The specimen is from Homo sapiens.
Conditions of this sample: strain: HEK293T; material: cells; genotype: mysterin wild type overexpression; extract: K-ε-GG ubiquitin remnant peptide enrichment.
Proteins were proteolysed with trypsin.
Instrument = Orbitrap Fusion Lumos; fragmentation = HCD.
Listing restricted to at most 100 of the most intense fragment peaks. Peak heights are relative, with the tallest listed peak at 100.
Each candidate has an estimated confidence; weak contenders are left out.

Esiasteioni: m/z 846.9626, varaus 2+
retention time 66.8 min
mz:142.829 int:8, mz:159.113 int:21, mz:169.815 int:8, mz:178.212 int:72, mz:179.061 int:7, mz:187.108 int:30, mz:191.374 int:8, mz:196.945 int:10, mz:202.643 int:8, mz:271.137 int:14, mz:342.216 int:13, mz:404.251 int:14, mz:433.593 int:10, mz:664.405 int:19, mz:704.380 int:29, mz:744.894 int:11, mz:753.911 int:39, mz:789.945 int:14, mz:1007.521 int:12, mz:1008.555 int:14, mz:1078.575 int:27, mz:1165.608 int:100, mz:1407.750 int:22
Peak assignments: 404.251 [y4]; 664.405 [y6]; 1078.575 [y10]; 1165.608 [y11]; 1407.750 [y12]; 704.380 [y12 2+]; 753.911 [y13 2+]; 187.108 [b2]; 159.113 [a2]; 342.216 [VK[GG] internal]
Best match: SVVK[GG]SADEVLFTGVK
Certainty: 0.90
Modifications: a diglycine remnant of ubiquitin on K4 | Elemental formula: C75H125N19O25 | Monoisotopic mass: 1691.9094 Da | Taxon: Homo sapiens | Neutral mass: 1691.911 Da | Order not fixed by the main ion series: S1-V2, A6-V9, L10-F11, T12-K15